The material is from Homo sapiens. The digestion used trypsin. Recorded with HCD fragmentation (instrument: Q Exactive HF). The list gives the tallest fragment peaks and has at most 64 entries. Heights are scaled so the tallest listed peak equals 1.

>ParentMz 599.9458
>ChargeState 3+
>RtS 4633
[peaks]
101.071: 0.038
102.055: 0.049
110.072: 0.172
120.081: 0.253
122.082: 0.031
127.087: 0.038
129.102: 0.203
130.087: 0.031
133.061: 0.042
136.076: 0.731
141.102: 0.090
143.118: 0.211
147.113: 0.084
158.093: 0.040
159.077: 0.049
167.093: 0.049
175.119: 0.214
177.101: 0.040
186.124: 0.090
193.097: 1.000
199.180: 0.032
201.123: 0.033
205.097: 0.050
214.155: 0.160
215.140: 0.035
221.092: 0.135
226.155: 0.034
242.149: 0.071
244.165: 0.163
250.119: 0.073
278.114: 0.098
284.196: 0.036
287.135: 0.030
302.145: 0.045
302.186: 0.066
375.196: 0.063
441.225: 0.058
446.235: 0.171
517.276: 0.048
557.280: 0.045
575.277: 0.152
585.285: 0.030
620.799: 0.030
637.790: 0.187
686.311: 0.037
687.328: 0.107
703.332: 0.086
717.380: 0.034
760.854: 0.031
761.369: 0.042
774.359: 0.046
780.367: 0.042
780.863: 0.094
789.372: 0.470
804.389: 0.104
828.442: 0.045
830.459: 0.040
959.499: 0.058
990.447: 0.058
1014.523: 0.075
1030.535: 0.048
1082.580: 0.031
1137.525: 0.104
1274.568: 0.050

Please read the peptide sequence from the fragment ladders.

The precursor, m/z 599.9458 with charge state 3+, has neutral mass 1796.816 Da.

Reading the y ions from the C-terminus, with water plus a proton (19.018) as the start:
y1 175.119: +156.101 = R
y3 375.196: +200.077 = possibly A + E (order not shown)
y4 446.235: +71.039 = A
y5 575.277: +129.042 = E
y6 703.332: +128.055 = Q
y7 804.389: +101.057 = T
y8 990.447: +186.058 = E(+57.02)
y9 1137.525: +147.078 = F
y10 1274.568: +137.043 = H
Step from the last y ion to MH+: 523.25 = unidentified residues

b ions read from the N-terminal end; the starting point is a proton (1.007):
b2 221.092: +220.085 = possibly G + Y (order not shown)
b3 278.114: +57.022 = G

Joining the ladders at b 278.114 and y 1274.568: 246.15 = possibly F + V (order not shown)

The steps fix [gap 220.085]G[gap 246.15]HFE(+57.02)TQEA[gap 200.077]R, where a mass stands for residues that they leave open.

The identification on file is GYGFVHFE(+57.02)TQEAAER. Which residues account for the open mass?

Gap 220.085 -> GY (220.085)
Gap 246.15 -> FV (246.137)
Gap 200.077 -> AE (200.080)
The whole peptide comes to 1796.812 Da, against 1796.816 measured.

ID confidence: 90%
Marked peaks: 175.119 -> y(1), 375.196 -> y(3), 446.235 -> y(4), 575.277 -> y(5), 703.332 -> y(6), 804.389 -> y(7), 990.447 -> y(8), 1137.525 -> y(9), 1274.568 -> y(10), 637.790 -> y(10)++, 687.328 -> y(11)++, 760.854 -> y(12)++, 789.372 -> y(13)++, 221.092 -> b(2), 278.114 -> b(3), 158.093 -> y(1)-NH3, 287.135 -> y(2)-NH3, 686.311 -> y(6)-NH3, 780.367 -> y(13)-H2O++, 780.863 -> y(13)-NH3++, 193.097 -> a(2), 250.119 -> a(3), 177.101 -> internal GF-CO, 205.097 -> internal GF, 441.225 -> internal GFVH, 101.071 -> imm Q, 102.055 -> imm E, 110.072 -> imm H, 120.081 -> imm F, 136.076 -> imm Y